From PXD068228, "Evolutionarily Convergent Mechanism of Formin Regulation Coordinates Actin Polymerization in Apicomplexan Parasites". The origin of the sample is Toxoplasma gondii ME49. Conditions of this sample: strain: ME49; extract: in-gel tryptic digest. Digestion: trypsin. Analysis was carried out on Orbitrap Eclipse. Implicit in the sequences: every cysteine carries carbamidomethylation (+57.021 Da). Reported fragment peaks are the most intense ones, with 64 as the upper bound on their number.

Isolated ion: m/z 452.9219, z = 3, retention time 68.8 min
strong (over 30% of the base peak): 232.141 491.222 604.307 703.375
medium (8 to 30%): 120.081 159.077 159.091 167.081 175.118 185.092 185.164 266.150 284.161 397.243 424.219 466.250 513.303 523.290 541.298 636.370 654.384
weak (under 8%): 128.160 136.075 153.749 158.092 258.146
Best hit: TGVPSVIVIGSDGR (prob. 99%)
Precursor error: +2.2 ppm
Share of listed intensity explained: 88%
Backbone bonds with an ion: 8 of 13
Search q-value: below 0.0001
Source protein: PDI family protein (TGME49_232410, A0A125YMM3)
Protein positions: 165-178
Organism: Toxoplasma gondii
Annotated peaks:
m/z 491.222: y5
m/z 232.141: y2
m/z 604.307: y6
m/z 703.375: y7
m/z 266.150: internal-VPS-H2O
m/z 284.161: internal-VPS
m/z 541.298: b6
m/z 654.384: b7
m/z 424.219: b5-H2O
m/z 397.243: internal-PSVI
m/z 167.081: internal-PS-H2O
m/z 523.290: b6-H2O
m/z 185.092: internal-PS
m/z 175.118: y1
m/z 636.370: b7-H2O
m/z 513.303: a6
m/z 159.077: b2
m/z 258.146: b3
m/z 158.092: y1-NH3